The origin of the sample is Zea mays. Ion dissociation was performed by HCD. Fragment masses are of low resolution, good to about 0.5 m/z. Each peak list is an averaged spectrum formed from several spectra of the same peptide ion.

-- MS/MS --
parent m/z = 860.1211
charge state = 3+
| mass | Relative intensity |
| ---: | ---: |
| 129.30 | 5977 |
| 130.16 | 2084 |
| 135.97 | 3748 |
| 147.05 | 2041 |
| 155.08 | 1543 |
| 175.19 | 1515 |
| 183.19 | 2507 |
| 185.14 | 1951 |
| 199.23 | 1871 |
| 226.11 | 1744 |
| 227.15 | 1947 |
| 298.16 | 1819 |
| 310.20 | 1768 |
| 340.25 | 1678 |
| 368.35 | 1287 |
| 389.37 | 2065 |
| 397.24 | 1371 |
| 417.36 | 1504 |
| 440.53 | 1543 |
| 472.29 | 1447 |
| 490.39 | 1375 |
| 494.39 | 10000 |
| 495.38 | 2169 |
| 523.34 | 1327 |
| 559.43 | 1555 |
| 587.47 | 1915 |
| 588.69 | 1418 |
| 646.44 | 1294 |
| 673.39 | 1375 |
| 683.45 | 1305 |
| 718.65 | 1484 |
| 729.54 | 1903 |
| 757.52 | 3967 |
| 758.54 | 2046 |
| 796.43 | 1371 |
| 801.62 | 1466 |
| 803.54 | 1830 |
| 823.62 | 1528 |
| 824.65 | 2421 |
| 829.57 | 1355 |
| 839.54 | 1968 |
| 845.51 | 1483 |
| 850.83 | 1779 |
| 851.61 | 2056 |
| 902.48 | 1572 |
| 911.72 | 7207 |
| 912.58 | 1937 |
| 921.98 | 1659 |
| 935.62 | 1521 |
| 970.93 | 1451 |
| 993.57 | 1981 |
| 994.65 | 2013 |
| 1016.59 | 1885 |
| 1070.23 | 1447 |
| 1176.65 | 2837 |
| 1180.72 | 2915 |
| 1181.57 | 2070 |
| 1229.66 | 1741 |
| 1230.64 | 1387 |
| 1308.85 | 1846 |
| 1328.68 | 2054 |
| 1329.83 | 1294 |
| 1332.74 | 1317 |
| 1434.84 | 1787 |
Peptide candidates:
1. KVVIFGLPGAYTGVC(+57.02)SQAHVPSYK	99%
PTMs: carbamidomethylation on C15 | Elemental formula: C119H184N30O32S | Order not shown by the fragments: K1-I4, G6-L7, P8-T12, G13-V14, S16-Q17, A18-H19
Interpreted peaks: 147.05 is y_1; 310.20 is y_2; 397.24 is y_3; 199.23 is y_3(2+); 494.39 is y_4; 801.62 is y_7; 1016.59 is y_9; 1176.65 is y_10; 1332.74 is y_12; 1070.23 is y_20(2+); 440.53 is b_4; 587.47 is b_5; 757.52 is b_7; 993.57 is b_19(2+); 129.30 is y_1-H2O; 559.43 is a_5; 729.54 is a_7; 911.72 is y_17(2+) or b_9; 135.97 is immonium Y; 495.38 is y_4 iso1; 758.54 is b_7 iso1